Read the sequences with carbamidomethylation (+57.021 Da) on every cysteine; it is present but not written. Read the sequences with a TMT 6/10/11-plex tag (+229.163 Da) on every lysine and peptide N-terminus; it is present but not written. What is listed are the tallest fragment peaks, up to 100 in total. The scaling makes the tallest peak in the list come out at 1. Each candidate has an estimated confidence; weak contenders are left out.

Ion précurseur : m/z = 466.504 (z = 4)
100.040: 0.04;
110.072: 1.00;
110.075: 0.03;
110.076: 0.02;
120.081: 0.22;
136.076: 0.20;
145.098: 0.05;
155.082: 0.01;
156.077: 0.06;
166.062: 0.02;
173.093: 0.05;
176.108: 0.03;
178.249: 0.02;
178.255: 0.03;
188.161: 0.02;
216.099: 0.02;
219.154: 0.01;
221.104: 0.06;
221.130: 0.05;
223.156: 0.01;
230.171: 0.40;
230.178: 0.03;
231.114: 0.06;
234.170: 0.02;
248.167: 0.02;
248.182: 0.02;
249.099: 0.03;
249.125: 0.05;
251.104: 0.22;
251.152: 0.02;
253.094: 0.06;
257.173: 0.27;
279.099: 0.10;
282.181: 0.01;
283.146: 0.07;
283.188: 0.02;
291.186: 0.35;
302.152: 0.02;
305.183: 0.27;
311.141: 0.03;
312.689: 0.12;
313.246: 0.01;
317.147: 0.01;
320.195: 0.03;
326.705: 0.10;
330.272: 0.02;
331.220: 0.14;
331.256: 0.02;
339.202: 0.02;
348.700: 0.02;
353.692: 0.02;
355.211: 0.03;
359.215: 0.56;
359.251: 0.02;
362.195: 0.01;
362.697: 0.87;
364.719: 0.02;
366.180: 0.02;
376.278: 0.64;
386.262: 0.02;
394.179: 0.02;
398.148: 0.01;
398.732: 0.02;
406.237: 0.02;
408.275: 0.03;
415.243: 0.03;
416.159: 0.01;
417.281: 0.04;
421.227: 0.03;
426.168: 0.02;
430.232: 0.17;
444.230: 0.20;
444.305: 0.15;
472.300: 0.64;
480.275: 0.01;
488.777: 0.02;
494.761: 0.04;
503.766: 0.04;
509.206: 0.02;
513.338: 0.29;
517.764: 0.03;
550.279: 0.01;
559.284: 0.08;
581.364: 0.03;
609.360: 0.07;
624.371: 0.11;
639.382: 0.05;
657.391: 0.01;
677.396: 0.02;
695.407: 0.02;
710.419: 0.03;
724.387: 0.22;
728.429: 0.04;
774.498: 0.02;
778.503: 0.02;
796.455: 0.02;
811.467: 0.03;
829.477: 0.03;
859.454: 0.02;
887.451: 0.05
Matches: unassigned
Observed mass: 1861.987 Da

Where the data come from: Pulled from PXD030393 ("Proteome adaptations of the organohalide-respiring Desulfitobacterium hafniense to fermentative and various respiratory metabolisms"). Biological source: Desulfitobacterium hafniense DCB-2. Recorded for this sample: strain: DCB-2; material: cells; extract: OFF-Gel peptide fraction; fraction: 08. Digest: trypsin. Setup: Orbitrap Fusion Lumos, HCD.